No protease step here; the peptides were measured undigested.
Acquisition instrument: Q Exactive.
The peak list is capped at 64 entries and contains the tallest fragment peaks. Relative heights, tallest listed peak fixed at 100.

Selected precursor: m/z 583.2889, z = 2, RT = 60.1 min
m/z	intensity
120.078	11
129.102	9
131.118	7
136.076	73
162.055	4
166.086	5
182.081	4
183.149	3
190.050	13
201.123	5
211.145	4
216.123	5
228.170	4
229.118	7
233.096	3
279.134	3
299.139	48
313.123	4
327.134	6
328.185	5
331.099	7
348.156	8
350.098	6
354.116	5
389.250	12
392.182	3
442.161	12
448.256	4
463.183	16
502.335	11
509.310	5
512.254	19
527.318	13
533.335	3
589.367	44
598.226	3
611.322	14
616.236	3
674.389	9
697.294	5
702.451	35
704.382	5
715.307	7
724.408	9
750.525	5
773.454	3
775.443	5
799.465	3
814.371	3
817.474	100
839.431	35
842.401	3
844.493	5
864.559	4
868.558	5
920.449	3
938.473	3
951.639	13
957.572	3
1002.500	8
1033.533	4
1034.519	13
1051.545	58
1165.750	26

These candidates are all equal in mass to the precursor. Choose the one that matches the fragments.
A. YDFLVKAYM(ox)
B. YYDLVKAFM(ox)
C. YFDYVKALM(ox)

B - YYDLVKAFM(ox).

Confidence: 99%
Fragment ions: imm(Y) 136.08, a2 299.14, y2 313.12, b2 327.13, DLV internal 328.19, YDL internal 392.18, b3 442.16, y4-CH4SO 448.26, y4 512.25, y5 611.32, y6 724.41, y7 839.43, y8 1002.50